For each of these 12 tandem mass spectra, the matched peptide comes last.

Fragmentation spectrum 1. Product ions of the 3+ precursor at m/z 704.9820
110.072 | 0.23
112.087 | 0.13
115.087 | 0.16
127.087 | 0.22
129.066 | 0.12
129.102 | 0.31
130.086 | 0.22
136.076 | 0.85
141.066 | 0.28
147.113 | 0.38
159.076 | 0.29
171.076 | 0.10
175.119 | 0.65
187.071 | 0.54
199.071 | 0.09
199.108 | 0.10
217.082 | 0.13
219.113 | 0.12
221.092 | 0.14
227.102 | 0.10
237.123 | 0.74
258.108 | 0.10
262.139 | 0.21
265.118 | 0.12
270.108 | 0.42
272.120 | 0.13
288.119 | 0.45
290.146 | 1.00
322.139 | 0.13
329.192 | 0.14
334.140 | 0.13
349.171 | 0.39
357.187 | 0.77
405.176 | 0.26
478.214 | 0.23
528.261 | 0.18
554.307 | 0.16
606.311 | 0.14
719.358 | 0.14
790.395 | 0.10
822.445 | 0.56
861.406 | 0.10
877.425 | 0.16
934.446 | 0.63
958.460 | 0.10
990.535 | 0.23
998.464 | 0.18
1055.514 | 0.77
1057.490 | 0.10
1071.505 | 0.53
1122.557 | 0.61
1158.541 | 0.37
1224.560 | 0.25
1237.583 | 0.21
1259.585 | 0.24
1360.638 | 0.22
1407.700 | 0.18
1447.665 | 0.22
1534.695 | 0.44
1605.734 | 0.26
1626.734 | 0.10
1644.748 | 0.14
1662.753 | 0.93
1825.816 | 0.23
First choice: ADTYGASSTTSHGSALQESDK
Conf.: firm
Mass error: -0.1 ppm
Backbone bonds with an ion: 18 of 20
Observed mass: 2111.924 Da
Annotation: 147.113 y1 | 262.139 y2 | 349.171 y3 | 478.214 y4 | 719.358 y6 | 790.395 y7 | 877.425 y8 | 934.446 y9 | 1071.505 y10 | 1158.541 y11 | 1259.585 y12 | 1360.638 y13 | 1447.665 y14 | 1534.695 y15 | 1605.734 y16 | 1662.753 y17 | 1825.816 y18 | 187.071 b2 | 288.119 b3 | 129.102 y1-H2O | 130.086 y1-NH3 | 1644.748 y17-H2O | 270.108 b3-H2O | 159.076 a2 | 129.066 GA internal | 199.071 DT-H2O internal | 217.082 DT internal | 221.092 YG internal | 237.123 TY-CO internal | 258.108 QE internal | 265.118 TY internal | 322.139 TYG internal | 110.072 immonium H | 136.076 immonium Y

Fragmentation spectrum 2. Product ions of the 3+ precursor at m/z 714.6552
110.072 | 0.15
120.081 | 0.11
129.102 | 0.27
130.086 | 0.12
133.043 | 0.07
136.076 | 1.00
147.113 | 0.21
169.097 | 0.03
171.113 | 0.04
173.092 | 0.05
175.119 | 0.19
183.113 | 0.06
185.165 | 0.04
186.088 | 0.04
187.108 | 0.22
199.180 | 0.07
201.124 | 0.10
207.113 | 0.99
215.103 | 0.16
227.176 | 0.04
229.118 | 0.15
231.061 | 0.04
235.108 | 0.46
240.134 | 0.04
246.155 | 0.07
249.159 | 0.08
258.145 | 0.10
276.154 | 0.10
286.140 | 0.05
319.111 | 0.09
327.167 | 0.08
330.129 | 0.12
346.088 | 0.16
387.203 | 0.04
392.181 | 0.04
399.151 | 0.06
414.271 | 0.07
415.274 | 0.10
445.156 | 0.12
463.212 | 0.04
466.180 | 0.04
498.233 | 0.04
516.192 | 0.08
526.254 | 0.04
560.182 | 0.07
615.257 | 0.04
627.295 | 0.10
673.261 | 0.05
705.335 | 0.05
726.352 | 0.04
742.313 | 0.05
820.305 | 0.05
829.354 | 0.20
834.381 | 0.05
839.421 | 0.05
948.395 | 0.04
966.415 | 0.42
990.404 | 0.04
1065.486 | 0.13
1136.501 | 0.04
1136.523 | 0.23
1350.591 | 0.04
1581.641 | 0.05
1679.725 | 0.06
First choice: AYLDVDDDVAVHSDTSYEK
Conf.: firm
Mass error: +0.0 ppm
Backbone bonds with an ion: 12 of 18
Observed mass: 2140.944 Da
Annotation: 147.113 y1 | 276.154 y2 | 526.254 y4 | 627.295 y5 | 742.313 y6 | 829.354 y7 | 966.415 y8 | 1065.486 y9 | 1136.523 y10 | 1350.591 y12 | 1679.725 y15 | 235.108 b2 | 463.212 b4 | 129.102 y1-H2O | 130.086 y1-NH3 | 258.145 y2-H2O | 948.395 y8-H2O | 207.113 a2 | 171.113 VA internal | 187.108 DV-CO internal | 201.124 LD-CO internal | 215.103 DV internal | 229.118 LD internal | 231.061 DD internal | 286.140 DVA internal | 330.129 DVD internal | 346.088 DDD internal | 392.181 YLD internal | 445.156 DVDD internal | 110.072 immonium H | 136.076 immonium Y

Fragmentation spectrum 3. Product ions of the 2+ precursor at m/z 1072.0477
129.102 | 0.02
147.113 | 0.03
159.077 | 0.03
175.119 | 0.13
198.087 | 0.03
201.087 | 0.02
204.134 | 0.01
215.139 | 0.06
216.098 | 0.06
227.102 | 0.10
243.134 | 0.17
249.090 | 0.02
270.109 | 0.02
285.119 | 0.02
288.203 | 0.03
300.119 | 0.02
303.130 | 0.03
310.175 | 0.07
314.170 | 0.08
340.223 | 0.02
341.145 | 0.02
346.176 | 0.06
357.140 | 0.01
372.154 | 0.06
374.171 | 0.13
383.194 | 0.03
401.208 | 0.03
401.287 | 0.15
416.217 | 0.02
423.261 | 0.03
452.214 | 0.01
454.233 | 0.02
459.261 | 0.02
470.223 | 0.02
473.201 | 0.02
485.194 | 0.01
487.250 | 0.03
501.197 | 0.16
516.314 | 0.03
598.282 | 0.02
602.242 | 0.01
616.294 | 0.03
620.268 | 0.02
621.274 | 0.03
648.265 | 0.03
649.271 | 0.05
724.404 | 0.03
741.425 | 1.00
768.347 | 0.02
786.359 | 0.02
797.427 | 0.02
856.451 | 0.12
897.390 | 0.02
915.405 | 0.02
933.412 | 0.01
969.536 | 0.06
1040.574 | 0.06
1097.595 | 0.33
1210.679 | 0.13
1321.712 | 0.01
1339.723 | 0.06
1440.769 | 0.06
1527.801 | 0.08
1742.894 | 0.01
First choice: LEASSQSTEIGAIDPQDLIR
Conf.: firm
Mass error: +0.2 ppm
Backbone bonds with an ion: 16 of 19
Observed mass: 2142.081 Da
Annotation: 175.119 y1 | 288.203 y2 | 401.287 y3 | 516.314 y4 | 741.425 y6 | 856.451 y7 | 969.536 y8 | 1040.574 y9 | 1097.595 y10 | 1210.679 y11 | 1339.723 y12 | 1440.769 y13 | 1527.801 y14 | 1742.894 y16 | 243.134 b2 | 314.170 b3 | 401.208 b4 | 616.294 b6 | 933.412 b9 | 724.404 y6-NH3 | 1321.712 y12-H2O | 383.194 b4-H2O | 470.223 b5-H2O | 598.282 b6-H2O | 786.359 b8-H2O | 915.405 b9-H2O | 215.139 a2 | 159.077 AS internal | 198.087 SQ-H2O internal | 201.087 EA internal | 216.098 SQ internal | 285.119 SSQ-H2O internal | 303.130 SSQ internal | 341.145 DPQ internal | 374.171 ASSQ internal | 454.233 IDPQ internal

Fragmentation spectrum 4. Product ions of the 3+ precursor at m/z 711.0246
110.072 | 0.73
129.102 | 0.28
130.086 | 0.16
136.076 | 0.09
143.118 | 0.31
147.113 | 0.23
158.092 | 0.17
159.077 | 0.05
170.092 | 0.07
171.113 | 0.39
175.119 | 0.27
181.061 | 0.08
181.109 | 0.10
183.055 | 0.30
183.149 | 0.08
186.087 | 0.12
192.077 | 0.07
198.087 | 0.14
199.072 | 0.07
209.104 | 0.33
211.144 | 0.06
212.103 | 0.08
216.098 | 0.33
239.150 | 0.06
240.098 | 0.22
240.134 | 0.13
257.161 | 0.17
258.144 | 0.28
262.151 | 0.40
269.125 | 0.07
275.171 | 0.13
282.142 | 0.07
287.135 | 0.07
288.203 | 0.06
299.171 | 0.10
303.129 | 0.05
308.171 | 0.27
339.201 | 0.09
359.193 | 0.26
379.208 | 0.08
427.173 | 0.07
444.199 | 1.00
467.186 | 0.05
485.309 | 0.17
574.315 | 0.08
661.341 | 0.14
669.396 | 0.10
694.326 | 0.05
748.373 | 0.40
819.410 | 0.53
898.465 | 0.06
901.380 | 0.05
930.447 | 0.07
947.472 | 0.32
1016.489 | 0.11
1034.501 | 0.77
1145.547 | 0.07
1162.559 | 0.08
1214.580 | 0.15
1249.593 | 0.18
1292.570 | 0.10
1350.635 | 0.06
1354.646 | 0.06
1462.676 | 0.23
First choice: VAHAM(+15.99)LLDQTHDNPSPLQK
Conf.: firm
Mass error: -0.4 ppm
Backbone bonds with an ion: 8 of 18
Observed mass: 2130.052 Da
Annotation: 147.113 y1 | 275.171 y2 | 485.309 y4 | 669.396 y6 | 898.465 y8 | 171.113 b2 | 308.171 b3 | 379.208 b4 | 1462.676 b13 | 129.102 y1-H2O | 130.086 y1-NH3 | 257.161 y2-H2O | 258.144 y2-NH3 | 143.118 a2 | 282.142 PSP internal | 339.201 PLQ internal | 427.173 AHAM(+15.99) internal | 110.072 immonium H

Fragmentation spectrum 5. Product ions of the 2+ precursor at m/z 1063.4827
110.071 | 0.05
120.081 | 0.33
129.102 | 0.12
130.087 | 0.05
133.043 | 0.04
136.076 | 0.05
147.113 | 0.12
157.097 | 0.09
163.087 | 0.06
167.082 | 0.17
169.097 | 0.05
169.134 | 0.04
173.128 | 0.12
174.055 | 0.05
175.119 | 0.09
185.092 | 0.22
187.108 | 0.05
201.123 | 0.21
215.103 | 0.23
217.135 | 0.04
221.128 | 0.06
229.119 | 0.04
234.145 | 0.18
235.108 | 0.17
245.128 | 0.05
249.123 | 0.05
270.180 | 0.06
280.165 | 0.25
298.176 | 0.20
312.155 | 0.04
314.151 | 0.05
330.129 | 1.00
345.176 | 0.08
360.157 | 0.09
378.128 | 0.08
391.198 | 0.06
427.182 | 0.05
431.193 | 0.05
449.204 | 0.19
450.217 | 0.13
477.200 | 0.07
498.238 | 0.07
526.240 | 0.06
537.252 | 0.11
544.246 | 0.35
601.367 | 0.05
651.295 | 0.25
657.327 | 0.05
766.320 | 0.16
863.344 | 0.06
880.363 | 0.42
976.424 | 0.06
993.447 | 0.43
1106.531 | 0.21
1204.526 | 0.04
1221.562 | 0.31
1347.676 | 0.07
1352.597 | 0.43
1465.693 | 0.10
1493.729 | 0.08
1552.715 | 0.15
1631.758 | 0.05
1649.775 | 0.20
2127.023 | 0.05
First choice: VDDFPSIMDILNDNSSESK
Conf.: firm
Mass error: -0.6 ppm
Backbone bonds with an ion: 16 of 18
Observed mass: 2124.951 Da
Annotation: 147.113 y1 | 234.145 y2 | 450.217 y4 | 537.252 y5 | 651.295 y6 | 766.320 y7 | 880.363 y8 | 993.447 y9 | 1106.531 y10 | 1221.562 y11 | 1352.597 y12 | 1465.693 y13 | 1552.715 y14 | 1649.775 y15 | 215.103 b2 | 330.129 b3 | 477.200 b4 | 129.102 y1-H2O | 130.087 y1-NH3 | 345.176 y3-H2O | 863.344 y8-NH3 | 976.424 y9-NH3 | 1204.526 y11-NH3 | 1631.758 y15-H2O | 187.108 a2 | 449.204 a4 | 157.097 PS-CO internal | 167.082 PS-H2O internal | 173.128 SI-CO internal | 185.092 PS internal | 201.123 SI internal | 217.135 FP-CO internal | 229.119 DI internal | 245.128 FP internal | 280.165 PSI-H2O internal | 298.176 PSI internal | 360.157 DFP internal | 378.128 DDF internal | 544.246 PSIMD internal | 657.327 PSIMDI internal | 120.081 immonium F

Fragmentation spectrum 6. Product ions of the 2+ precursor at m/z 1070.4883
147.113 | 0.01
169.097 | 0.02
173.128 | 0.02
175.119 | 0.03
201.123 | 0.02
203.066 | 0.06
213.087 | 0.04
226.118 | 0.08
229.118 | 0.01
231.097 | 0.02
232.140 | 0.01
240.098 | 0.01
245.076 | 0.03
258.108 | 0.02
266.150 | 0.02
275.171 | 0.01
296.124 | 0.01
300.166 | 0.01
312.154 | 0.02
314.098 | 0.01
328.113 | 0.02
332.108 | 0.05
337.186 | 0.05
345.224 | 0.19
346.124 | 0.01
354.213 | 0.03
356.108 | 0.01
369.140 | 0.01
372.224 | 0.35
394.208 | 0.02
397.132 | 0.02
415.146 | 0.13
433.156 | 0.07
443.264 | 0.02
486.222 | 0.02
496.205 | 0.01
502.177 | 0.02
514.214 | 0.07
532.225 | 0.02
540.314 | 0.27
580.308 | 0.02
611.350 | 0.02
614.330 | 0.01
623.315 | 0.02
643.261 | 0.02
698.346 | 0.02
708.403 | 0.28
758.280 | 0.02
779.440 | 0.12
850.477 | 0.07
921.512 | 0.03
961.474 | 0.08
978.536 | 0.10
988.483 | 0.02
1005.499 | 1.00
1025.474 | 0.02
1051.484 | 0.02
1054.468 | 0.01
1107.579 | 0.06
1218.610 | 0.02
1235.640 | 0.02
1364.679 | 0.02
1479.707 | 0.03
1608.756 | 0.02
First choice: SDETVEDEQEGAAAPAPAPQK
Conf.: firm
Mass error: +0.8 ppm
Backbone bonds with an ion: 19 of 20
Observed mass: 2138.962 Da
Annotation: 147.113 y1 | 275.171 y2 | 372.224 y3 | 443.264 y4 | 540.314 y5 | 611.350 y6 | 708.403 y7 | 779.440 y8 | 850.477 y9 | 921.512 y10 | 978.536 y11 | 1107.579 y12 | 1235.640 y13 | 1364.679 y14 | 1479.707 y15 | 1608.756 y16 | 203.066 b2 | 332.108 b3 | 433.156 b4 | 532.225 b5 | 354.213 y3-H2O | 1218.610 y13-NH3 | 314.098 b3-H2O | 415.146 b4-H2O | 514.214 b5-H2O | 643.261 b6-H2O | 758.280 b7-H2O | 169.097 AP internal | 173.128 TV-CO internal | 201.123 TV internal | 213.087 ET-H2O internal | 226.118 PQ internal | 229.118 VE internal | 231.097 ET internal | 240.098 EQ-H2O internal | 245.076 DE internal | 258.108 EQ internal | 266.150 PAP internal | 328.113 DET-H2O internal | 337.186 APAP internal | 346.124 DET internal | 394.208 PAPQ internal | 502.177 EDEQ internal

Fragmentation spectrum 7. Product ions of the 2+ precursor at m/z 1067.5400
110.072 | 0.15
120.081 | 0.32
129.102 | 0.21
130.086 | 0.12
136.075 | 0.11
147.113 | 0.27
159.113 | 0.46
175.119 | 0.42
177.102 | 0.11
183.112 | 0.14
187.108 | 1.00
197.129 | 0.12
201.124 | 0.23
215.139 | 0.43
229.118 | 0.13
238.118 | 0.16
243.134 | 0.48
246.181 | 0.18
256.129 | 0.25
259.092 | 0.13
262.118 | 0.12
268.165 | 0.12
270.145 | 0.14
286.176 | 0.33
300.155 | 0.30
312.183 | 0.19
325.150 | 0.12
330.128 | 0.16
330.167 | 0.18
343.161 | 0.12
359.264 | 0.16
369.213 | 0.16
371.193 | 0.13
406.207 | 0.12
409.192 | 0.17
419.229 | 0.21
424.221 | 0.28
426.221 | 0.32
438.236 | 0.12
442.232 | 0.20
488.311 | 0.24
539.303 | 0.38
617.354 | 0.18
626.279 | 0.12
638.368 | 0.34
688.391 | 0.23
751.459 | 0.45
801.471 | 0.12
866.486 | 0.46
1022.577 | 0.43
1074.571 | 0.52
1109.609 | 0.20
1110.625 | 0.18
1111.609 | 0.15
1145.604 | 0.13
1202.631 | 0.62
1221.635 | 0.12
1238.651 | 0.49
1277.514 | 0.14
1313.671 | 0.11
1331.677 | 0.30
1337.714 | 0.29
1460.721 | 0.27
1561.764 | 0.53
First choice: SVVSSLTEEGAGSELAEELVK
Conf.: firm
Mass error: -1.6 ppm
Backbone bonds with an ion: 15 of 20
Observed mass: 2133.065 Da
Annotation: 147.113 y1 | 246.181 y2 | 359.264 y3 | 488.311 y4 | 617.354 y5 | 688.391 y6 | 801.471 y7 | 1074.571 y10 | 1145.604 y11 | 1202.631 y12 | 1331.677 y13 | 1460.721 y14 | 1561.764 y15 | 187.108 b2 | 286.176 b3 | 129.102 y1-H2O | 130.086 y1-NH3 | 1313.671 y13-H2O | 268.165 b3-H2O | 442.232 b5-H2O | 159.113 a2 | 330.128 AEE internal | 330.167 SEL internal

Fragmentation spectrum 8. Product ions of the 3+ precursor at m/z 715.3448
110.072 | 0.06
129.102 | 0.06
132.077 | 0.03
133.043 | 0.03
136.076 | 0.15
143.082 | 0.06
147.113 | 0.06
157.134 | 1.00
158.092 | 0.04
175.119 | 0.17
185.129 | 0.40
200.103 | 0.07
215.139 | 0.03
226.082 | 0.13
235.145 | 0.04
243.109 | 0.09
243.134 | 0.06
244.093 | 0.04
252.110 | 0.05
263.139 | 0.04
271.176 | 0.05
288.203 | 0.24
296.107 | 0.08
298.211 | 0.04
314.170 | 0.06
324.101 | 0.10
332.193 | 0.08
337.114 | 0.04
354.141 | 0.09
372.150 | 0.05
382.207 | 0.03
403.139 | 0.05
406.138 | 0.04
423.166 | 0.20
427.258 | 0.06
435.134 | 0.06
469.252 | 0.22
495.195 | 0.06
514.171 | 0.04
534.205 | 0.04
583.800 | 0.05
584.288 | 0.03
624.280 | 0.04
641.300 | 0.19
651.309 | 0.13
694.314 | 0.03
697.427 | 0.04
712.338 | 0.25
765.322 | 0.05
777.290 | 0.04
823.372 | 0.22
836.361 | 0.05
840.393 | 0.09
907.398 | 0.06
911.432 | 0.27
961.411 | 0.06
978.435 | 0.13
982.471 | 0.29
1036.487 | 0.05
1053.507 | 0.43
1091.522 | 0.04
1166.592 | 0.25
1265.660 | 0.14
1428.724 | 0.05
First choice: AIENQC(+57.02)YVIAAAQAGDHNAK
Conf.: firm
Mass error: +0.4 ppm
Backbone bonds with an ion: 14 of 19
Observed mass: 2143.013 Da
Annotation: 147.113 y1 | 332.193 y3 | 469.252 y4 | 641.300 y6 | 712.338 y7 | 840.393 y8 | 911.432 y9 | 982.471 y10 | 1053.507 y11 | 1166.592 y12 | 583.800 y12++ | 1265.660 y13 | 1428.724 y14 | 185.129 b2 | 314.170 b3 | 978.435 b8 | 1091.522 b9 | 129.102 y1-H2O | 823.372 y8-NH3 | 1036.487 y11-NH3 | 961.411 b8-NH3 | 157.134 a2 | 143.082 AA internal | 200.103 AQ internal | 215.139 IE-CO internal | 226.082 EN-H2O internal | 235.145 YV-CO internal | 243.109 NQ internal | 243.134 IE internal | 244.093 EN internal | 252.110 HN internal | 263.139 YV internal | 296.107 C(+57.02)Y-CO internal | 324.101 C(+57.02)Y internal | 354.141 ENQ-H2O internal | 372.150 ENQ internal | 403.139 NQC(+57.02) internal | 423.166 C(+57.02)YV internal | 110.072 immonium H | 133.043 immonium C(cam) | 136.076 immonium Y

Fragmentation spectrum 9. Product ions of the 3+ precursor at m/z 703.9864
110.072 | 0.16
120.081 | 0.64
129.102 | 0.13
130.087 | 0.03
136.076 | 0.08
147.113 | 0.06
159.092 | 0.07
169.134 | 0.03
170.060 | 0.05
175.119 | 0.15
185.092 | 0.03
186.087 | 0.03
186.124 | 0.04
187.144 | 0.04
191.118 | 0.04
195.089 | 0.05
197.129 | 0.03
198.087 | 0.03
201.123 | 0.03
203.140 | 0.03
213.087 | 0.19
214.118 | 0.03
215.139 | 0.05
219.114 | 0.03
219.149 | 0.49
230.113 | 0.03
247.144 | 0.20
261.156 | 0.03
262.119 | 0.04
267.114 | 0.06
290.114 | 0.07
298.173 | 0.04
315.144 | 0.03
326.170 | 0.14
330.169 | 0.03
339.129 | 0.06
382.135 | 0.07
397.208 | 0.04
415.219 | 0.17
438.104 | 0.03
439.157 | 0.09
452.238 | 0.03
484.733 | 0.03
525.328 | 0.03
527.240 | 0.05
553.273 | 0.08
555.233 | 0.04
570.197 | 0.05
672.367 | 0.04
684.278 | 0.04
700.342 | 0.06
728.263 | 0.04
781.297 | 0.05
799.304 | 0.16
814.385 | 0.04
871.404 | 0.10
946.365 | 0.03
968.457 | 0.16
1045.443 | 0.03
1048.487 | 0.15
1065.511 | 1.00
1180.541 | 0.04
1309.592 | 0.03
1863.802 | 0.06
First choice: VFAGTMGHEDPPGNFTYNR
Conf.: firm
Mass error: -0.0 ppm
Backbone bonds with an ion: 10 of 18
Observed mass: 2108.937 Da
Annotation: 175.119 y1 | 553.273 y4 | 700.342 y5 | 814.385 y6 | 871.404 y7 | 968.457 y8 | 484.733 y8++ | 1065.511 y9 | 1180.541 y10 | 1309.592 y11 | 1863.802 y17 | 247.144 b2 | 1045.443 b10 | 1048.487 y9-NH3 | 219.149 a2 | 185.092 DP-CO internal | 191.118 FA-CO internal | 195.089 GH internal | 213.087 DP internal | 219.114 FA internal | 230.113 AGT internal | 262.119 NF internal | 290.114 GTM internal | 382.135 HED internal | 439.157 GHED internal | 110.072 immonium H | 120.081 immonium F | 136.076 immonium Y

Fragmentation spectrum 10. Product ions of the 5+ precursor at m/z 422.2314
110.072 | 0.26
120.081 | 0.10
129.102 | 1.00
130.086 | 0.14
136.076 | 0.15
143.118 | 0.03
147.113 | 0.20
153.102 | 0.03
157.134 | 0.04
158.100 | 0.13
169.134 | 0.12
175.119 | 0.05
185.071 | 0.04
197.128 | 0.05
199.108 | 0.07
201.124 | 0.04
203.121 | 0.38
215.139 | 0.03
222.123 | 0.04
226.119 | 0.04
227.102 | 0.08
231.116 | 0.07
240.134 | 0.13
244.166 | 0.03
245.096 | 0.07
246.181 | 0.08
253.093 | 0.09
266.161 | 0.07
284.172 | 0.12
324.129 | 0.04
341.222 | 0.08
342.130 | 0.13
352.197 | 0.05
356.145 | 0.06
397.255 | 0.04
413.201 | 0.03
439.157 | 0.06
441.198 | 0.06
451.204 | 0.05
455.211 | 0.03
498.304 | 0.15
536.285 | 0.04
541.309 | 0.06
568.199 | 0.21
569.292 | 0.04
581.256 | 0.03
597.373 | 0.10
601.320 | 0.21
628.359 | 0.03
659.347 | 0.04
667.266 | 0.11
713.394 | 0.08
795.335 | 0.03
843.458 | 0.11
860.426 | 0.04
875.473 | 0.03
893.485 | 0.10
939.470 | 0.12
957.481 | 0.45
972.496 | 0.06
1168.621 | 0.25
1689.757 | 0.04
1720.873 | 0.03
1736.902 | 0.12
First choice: IEKPEDVKPVENKPEEVK
Conf.: good
Mass error: -0.1 ppm
Backbone bonds with an ion: 8 of 17
Observed mass: 2106.121 Da
Annotation: 147.113 y1 | 246.181 y2 | 601.320 y5 | 843.458 y7 | 972.496 y8 | 536.285 y9++ | 1168.621 y10 | 1736.902 y15 | 129.102 y1-H2O | 130.086 y1-NH3 | 215.139 a2

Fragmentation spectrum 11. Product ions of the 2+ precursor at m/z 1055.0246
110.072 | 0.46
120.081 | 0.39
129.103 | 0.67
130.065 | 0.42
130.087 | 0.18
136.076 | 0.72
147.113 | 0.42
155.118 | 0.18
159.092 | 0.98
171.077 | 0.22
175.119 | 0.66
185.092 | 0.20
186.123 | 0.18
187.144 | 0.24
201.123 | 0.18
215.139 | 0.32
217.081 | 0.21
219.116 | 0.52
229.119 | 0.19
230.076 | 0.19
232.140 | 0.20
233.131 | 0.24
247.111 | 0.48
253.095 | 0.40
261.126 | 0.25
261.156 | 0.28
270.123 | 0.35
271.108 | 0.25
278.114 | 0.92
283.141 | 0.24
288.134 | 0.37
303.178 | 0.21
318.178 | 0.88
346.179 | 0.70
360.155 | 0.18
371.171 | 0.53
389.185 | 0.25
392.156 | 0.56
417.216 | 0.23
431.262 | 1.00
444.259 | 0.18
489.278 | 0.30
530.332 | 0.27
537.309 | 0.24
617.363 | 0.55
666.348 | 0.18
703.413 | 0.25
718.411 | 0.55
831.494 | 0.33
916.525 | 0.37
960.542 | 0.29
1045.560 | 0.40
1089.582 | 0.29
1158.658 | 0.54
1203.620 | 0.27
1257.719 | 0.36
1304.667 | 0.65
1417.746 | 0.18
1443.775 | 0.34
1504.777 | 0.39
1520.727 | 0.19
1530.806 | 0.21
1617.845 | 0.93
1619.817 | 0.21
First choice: WTTSESLTNEELTSVLGNK
Conf.: firm
Mass error: +3.5 ppm
Backbone bonds with an ion: 16 of 18
Observed mass: 2108.035 Da
Annotation: 147.113 y1 | 261.156 y2 | 318.178 y3 | 431.262 y4 | 530.332 y5 | 617.363 y6 | 718.411 y7 | 831.494 y8 | 960.542 y9 | 1089.582 y10 | 1203.620 y11 | 1304.667 y12 | 1417.746 y13 | 1504.777 y14 | 288.134 b2 | 389.185 b3 | 129.103 y1-H2O | 130.087 y1-NH3 | 270.123 b2-H2O | 371.171 b3-H2O | 159.092 immonium W

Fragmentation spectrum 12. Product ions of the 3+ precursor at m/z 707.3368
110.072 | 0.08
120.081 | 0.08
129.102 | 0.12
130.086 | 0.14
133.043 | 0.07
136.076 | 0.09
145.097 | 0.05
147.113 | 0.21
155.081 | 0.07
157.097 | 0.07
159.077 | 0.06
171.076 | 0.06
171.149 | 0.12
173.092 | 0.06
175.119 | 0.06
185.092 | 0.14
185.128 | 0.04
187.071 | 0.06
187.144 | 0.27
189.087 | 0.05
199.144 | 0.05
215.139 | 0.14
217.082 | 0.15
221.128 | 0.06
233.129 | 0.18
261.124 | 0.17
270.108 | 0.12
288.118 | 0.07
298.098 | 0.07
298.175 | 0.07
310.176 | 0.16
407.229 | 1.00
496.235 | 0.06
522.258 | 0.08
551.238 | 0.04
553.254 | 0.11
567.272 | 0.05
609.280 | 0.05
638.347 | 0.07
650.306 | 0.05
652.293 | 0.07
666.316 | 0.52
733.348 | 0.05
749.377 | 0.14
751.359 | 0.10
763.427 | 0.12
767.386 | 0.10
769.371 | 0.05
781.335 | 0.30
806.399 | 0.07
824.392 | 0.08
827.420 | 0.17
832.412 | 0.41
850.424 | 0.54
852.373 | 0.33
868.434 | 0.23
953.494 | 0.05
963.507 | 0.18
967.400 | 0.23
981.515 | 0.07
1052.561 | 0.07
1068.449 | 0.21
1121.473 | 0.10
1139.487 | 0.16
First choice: VVC(+57.02)HGLTTIATDADGSDPYK
Conf.: firm
Mass error: -0.3 ppm
Backbone bonds with an ion: 14 of 19
Observed mass: 2118.989 Da
Annotation: 147.113 y1 | 310.176 y2 | 407.229 y3 | 522.258 y4 | 781.335 y7 | 852.373 y8 | 967.400 y9 | 1068.449 y10 | 1139.487 y11 | 199.144 b2 | 496.235 b4 | 553.254 b5 | 767.386 b7 | 868.434 b8 | 981.515 b9 | 1052.561 b10 | 129.102 y1-H2O | 130.086 y1-NH3 | 1121.473 y11-H2O | 749.377 b7-H2O | 850.424 b8-H2O | 963.507 b9-H2O | 171.149 a2 | 145.097 AT-CO internal | 155.081 AT-H2O internal | 159.077 DA-CO internal | 173.092 AT internal | 185.128 IA internal | 187.071 DA internal | 187.144 LT-CO internal | 189.087 TD-CO internal | 215.139 LT internal | 217.082 TD internal | 233.129 PY-CO internal | 261.124 PY internal | 270.108 ATD-H2O internal | 288.118 ATD internal | 298.098 C(+57.02)H internal | 110.072 immonium H | 133.043 immonium C(cam) | 136.076 immonium Y

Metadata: Organisms in this study: Spodoptera frugiperda and Trichoplusia ni. Proteins were digested with trypsin. Fragment peaks have been charge-reduced to 1+ wherever their charge could be determined.